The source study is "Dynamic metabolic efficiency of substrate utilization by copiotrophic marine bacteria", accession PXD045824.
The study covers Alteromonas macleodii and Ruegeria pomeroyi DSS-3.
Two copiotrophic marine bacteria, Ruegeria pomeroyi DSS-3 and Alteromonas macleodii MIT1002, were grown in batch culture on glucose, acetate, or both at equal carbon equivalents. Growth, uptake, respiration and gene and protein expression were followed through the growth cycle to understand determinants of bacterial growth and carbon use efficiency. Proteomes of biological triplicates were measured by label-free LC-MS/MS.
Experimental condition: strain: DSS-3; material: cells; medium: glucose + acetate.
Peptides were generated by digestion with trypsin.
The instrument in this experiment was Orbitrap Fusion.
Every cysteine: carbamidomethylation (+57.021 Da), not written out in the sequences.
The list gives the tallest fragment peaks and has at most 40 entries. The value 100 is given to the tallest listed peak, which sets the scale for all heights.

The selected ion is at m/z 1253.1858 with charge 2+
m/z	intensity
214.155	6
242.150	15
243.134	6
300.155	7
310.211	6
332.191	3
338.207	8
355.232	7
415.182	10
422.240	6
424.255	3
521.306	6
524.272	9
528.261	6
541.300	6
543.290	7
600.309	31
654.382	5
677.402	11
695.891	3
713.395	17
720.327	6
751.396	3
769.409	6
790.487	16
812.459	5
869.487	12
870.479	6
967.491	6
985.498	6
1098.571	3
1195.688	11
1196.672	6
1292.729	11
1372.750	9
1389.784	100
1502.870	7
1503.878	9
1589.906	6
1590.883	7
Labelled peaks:
y4	332.191
y6 +PN	543.290
y7 +G	600.309
y8 +I	713.395
y9 +V	812.459
y10 +G	869.487
y14	1195.688
y15 +P	1292.729
y16 +P	1389.784
y17 +L	1502.870
y18 +S	1589.906
b2 +QL	242.150
b3 +I	355.232
b5 +EG	541.300
b6 +L	654.382
b7 +D	769.409
y16-NH3	1372.750
b3-NH3	338.207
b5-NH3	524.272
b7-H2O	751.396
b9-H2O	985.498
b10-H2O	1098.571
a2	214.155
internal IE	243.134
internal IEG	300.155
internal EGLD	415.182
internal PPGGI	422.240
internal PGGIV	424.255
internal PPGGIV	521.306
y17 M+1	1503.878
Putative IDs:
  QLIEGLDFSLPPGGIVGVIGPNGAGK - very high, 99%
PTMs: none; Chemical formula: C114H185N29O34; Calculated monoisotopic mass: 2504.3639 Da; Intensity explained: 83%; Bonds covered: 16 of 25; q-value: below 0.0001; Source protein: Energy-dependent translational throttle protein EttA (ettA, Q5LW96); Protein positions: 333-358; Observed mass: 2504.357 Da; Stretches of unproven order: Q1-L2, E4-G5, G13-V16, P21-N22, G23-K26